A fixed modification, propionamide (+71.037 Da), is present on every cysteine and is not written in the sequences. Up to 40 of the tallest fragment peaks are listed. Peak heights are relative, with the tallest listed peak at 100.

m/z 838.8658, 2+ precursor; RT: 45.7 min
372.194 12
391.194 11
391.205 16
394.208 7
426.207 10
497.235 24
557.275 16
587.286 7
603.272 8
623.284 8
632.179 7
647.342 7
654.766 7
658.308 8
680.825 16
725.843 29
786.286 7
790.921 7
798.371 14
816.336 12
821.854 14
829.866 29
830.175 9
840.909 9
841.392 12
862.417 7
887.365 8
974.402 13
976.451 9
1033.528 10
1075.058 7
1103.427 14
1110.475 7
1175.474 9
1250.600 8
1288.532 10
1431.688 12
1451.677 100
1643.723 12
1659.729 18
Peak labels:
391.205	y3
816.336	y6
887.365	y7
974.402	y8
1288.532	y11
372.194	b3-NH3
557.275	b5-NH3
829.866	precursor-H2O++
Best hit: QFLNAESAYM(+15.99)DPM(+15.99)K (confidence 90%)
Modifications: oxidation on M10 and oxidation on M13
Calculated monoisotopic mass: 1675.7222 Da
Precursor mass error: -3.1 ppm
Source protein: Protein bassoon (BSN, Q9UPA5)
Observed mass: 1675.717 Da
Stretches of unproven order: Q1-L3, N4-E6, Y9-D11, P12-K14

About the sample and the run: This sample is of Homo sapiens origin. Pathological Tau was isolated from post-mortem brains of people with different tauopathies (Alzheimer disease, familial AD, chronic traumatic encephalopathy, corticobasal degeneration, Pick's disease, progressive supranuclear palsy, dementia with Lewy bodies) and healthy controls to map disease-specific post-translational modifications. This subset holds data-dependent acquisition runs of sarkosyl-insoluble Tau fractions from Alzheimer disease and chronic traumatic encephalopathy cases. Sample details: material: cerebral cortex; clinical group: chronic traumatic encephalopathy; extract: sarkosyl-insoluble fraction. Proteins were cut into peptides with trypsin. Measured on timsTOF Pro.